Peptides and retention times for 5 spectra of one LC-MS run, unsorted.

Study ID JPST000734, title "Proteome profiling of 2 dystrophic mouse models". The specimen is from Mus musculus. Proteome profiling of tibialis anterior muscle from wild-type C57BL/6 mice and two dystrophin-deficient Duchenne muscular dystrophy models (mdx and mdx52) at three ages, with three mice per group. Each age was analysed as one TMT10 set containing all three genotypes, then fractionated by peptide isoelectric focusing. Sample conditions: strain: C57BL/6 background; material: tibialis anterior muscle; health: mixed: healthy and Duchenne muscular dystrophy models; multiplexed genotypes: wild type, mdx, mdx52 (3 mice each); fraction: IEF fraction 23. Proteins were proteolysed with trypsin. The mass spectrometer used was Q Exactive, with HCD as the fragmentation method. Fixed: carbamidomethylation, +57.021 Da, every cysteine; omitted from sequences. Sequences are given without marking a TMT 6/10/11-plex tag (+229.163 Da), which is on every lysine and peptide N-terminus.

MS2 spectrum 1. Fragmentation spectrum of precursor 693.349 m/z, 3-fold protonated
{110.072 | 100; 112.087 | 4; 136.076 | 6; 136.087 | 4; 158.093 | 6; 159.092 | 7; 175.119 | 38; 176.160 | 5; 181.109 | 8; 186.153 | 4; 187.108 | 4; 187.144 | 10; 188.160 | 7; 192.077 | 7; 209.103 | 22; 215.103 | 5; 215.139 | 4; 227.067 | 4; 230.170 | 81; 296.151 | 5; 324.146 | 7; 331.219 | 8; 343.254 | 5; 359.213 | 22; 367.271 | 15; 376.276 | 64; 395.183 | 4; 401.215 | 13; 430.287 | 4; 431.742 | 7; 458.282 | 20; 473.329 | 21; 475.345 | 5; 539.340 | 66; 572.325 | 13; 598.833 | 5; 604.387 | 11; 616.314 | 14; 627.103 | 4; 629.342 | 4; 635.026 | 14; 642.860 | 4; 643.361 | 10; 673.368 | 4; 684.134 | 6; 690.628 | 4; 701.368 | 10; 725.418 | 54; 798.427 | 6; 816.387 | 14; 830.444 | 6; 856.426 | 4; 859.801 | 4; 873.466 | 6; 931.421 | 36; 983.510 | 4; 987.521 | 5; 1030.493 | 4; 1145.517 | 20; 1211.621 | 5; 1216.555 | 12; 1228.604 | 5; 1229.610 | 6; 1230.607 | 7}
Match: EVNEDDVDAHWYK, 99%
Peaks accounted for: y1 = 376.276, y2 = 539.340, y3 = 725.418, y4++ = 431.742, b1 = 359.213, b2 = 458.282, b3 = 572.325, b4 = 701.368, b5 = 816.387, b6 = 931.421, b7 = 1030.493, b8 = 1145.517, b9 = 1216.555, a1 = 331.219, a2 = 430.287, a4 = 673.368, internal AH-CO = 181.109, internal DV-CO = 187.108, internal AH = 209.103, internal DV = 215.103, internal HW-CO = 296.151, internal HW = 324.146, internal AHW = 395.183, imm(H) = 110.072, imm(Y) = 136.076, imm(W) = 159.092, tag ion = 230.170
Retention time: 39.4 min

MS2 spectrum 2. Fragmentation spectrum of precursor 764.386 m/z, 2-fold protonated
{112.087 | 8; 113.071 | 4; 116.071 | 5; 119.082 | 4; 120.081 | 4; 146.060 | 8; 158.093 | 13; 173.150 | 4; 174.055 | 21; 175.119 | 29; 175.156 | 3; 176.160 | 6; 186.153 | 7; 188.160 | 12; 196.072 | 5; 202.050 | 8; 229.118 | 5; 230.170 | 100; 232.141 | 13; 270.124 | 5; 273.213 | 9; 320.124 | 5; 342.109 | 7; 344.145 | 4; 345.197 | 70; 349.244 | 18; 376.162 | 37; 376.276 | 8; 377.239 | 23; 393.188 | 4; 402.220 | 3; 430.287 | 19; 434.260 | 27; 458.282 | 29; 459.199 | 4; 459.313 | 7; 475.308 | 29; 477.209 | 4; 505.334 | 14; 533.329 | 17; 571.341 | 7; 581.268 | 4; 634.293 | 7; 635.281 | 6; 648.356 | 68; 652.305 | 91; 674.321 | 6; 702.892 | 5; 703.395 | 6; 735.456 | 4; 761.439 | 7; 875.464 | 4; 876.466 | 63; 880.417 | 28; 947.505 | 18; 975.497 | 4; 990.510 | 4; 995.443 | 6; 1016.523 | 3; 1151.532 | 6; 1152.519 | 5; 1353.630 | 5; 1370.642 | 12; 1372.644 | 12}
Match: FGVDLDASTW[+31.9898]R, 90%
Peaks accounted for: y1 = 175.119, y2 = 393.188, y4 = 581.268, y5 = 652.305, y7 = 880.417, y8 = 995.443, y10 = 1151.532, b1 = 377.239, b2 = 434.260, b3 = 533.329, b4 = 648.356, b5 = 761.439, b6 = 876.466, b7 = 947.505, y1-NH3 = 158.093, y2-NH3 = 376.162, y3-NH3 = 477.209, y5-H2O = 634.293, y5-NH3 = 635.281, b8-H2O = 1016.523, a1 = 349.244, a3 = 505.334, internal DL = 229.118, internal TW[+31.9898] = 320.124, internal DLD = 344.145, imm(R-NH3) = 112.087, imm(F) = 120.081, tag ion = 230.170
Retention time: 52.2 min

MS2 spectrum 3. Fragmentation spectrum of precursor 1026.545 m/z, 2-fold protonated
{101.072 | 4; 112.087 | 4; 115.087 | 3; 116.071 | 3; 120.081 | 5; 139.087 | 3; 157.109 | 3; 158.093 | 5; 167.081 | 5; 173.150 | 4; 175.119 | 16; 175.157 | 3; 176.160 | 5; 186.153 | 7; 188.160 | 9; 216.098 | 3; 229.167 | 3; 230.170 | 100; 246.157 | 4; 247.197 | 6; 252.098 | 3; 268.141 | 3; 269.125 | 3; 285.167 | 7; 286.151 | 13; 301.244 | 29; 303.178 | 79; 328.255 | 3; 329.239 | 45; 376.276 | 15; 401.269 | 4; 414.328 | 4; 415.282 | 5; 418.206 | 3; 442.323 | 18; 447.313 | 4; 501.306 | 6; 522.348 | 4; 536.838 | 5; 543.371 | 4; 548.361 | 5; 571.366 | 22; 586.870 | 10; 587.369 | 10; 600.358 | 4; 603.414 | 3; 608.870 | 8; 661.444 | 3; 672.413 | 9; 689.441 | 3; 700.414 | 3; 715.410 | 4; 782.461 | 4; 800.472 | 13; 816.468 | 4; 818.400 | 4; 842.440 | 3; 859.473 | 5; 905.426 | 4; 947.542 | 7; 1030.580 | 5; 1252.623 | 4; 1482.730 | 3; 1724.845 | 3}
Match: VIETQFTVSGLTEDQR, 99%
Peaks accounted for: y1 = 175.119, y2 = 303.178, y3 = 418.206, y7 = 818.400, y8 = 905.426, y11 = 1252.623, b1 = 329.239, b2 = 442.323, b3 = 571.366, b4 = 672.413, b5 = 800.472, b6 = 947.542, y1-H2O = 157.109, y1-NH3 = 158.093, y2-H2O = 285.167, y2-NH3 = 286.151, b5-H2O = 782.461, b7-H2O = 1030.580, a1 = 301.244, a2 = 414.328, a3 = 543.371, imm(Q) = 101.072, imm(R-NH3) = 112.087, imm(F) = 120.081, tag ion = 230.170
Retention time: 51.9 min

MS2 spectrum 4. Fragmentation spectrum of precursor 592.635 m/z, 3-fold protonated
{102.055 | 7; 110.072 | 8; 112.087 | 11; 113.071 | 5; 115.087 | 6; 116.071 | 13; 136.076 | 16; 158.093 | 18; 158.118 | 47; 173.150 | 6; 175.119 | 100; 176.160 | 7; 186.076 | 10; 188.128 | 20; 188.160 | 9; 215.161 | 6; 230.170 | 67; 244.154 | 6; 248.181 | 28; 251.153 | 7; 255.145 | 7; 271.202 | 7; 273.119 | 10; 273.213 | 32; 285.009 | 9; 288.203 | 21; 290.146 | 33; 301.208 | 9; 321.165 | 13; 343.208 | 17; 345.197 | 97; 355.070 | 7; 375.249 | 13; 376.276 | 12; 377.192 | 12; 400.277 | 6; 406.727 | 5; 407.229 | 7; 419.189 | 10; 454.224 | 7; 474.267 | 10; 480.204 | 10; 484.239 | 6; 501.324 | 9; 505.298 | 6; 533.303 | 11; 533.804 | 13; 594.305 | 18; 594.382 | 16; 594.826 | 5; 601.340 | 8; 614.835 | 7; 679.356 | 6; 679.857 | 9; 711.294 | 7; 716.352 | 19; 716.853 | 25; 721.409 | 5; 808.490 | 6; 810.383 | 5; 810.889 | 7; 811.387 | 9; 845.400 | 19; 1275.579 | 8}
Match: N[+0.9840]YKAEYEEDR, 99%
Peaks accounted for: y1 = 175.119, y2 = 290.146, y3 = 419.189, y5 = 711.294, y9++ = 716.352, b1 = 345.197, b5++ = 533.303, b6++ = 614.835, b7++ = 679.356, y1-NH3 = 158.093, y2-NH3 = 273.119, internal YKAE = 721.409, imm(E) = 102.055, imm(R-NH3) = 112.087, imm(Y) = 136.076, tag ion = 230.170, b5++ isotope = 533.804, b7++ isotope = 679.857, y9++ isotope = 716.853
Retention time: 27.9 min

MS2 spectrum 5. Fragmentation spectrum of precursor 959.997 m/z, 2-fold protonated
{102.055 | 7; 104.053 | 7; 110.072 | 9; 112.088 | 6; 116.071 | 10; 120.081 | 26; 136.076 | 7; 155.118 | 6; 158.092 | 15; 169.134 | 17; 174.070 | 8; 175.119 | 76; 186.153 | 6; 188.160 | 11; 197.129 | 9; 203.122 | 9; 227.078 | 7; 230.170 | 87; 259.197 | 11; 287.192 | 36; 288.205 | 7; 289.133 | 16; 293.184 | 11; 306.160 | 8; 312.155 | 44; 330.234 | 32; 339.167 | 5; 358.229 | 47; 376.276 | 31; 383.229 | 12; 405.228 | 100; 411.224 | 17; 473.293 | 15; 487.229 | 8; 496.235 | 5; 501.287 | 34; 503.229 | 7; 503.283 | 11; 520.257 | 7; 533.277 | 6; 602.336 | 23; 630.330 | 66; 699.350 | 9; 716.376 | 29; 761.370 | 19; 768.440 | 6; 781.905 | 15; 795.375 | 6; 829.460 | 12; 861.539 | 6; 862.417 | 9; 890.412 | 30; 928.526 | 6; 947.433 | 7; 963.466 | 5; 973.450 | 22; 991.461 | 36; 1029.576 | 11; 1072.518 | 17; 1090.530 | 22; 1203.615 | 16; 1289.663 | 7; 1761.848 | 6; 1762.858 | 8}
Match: GAE[+14.0157]EMETVIPVDVMR, 90%
Peaks accounted for: y1 = 175.119, y2 = 306.160, y3 = 405.228, y4 = 520.257, y6 = 716.376, y7 = 829.460, y8 = 928.526, y9 = 1029.576, y11 = 1289.663, b1 = 287.192, b2 = 358.229, b3 = 501.287, b4 = 630.330, b5 = 761.370, b6 = 890.412, b7 = 991.461, b8 = 1090.530, b9 = 1203.615, y1-NH3 = 158.092, y2-NH3 = 289.133, y4-NH3 = 503.229, y6-NH3 = 699.350, b7-H2O = 973.450, b8-H2O = 1072.518, a1 = 259.197, a2 = 330.234, a3 = 473.293, a4 = 602.336, a6 = 862.417, a7 = 963.466, internal PV-CO = 169.134, internal PV = 197.129, internal PVD = 312.155, internal PVDV = 411.224, imm(E) = 102.055, imm(M) = 104.053, imm(R-NH3) = 112.088, tag ion = 230.170
Retention time: 55.7 min